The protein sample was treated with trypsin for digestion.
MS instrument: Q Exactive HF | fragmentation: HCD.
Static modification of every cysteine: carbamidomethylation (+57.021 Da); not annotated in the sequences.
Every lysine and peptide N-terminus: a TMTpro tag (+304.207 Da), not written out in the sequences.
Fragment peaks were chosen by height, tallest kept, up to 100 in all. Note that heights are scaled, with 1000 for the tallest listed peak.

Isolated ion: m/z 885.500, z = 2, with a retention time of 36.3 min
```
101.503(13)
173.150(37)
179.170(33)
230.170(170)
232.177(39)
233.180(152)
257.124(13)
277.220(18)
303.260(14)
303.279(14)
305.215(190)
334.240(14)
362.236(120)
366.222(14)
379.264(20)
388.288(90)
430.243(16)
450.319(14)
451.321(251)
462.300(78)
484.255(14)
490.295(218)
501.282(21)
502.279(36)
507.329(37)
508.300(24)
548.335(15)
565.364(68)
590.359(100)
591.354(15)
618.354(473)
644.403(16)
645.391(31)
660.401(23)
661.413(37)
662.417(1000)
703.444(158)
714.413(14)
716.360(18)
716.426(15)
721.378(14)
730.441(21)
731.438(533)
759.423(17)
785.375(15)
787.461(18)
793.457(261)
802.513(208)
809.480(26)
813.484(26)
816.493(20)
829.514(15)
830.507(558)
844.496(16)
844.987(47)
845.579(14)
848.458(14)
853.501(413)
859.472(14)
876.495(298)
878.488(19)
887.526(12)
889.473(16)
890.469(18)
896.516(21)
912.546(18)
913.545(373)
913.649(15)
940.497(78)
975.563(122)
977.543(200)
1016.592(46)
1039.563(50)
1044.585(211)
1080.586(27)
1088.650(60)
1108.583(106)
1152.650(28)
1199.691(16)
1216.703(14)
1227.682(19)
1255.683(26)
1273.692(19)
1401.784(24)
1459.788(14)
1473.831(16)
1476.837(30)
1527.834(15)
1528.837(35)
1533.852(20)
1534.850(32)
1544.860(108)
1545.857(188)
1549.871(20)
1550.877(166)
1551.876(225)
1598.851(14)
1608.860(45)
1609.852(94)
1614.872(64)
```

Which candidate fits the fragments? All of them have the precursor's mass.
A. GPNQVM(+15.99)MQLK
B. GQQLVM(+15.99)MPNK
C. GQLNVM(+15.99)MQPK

Option: B; peptide: GQQLVM(+15.99)MPNK.

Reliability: 99%
Peaks accounted for: 451.321 y1+, 565.364 y2+, 662.417 y3+, 793.457 y4+, 940.497 y5+, 1039.563 y6+, 1152.650 y7+, 362.236 b1+, 490.295 b2+, 618.354 b3+, 731.438 b4+, 830.507 b5+, 977.543 b6+, 1108.583 b7+, 548.335 y2-NH3+, 644.403 y3-H2O+, 645.391 y3-NH3+, 975.563 y6-CH4SO+, 1088.650 y7-CH4SO+, 1216.703 y8-CH4SO+, 714.413 b4-NH3+, 813.484 b5-NH3+, 913.545 b6-CH4SO+, 1044.585 b7-CH4SO+, 1255.683 b9-CH4SO+, 334.240 a1+, 462.300 a2+, 590.359 a3+, 703.444 a4+, 802.513 a5+, 1080.586 a7+, 853.501 precursor-CH4SO++, 876.495 precursor-H2O++, 257.124 internal QQ, 305.215 tag ion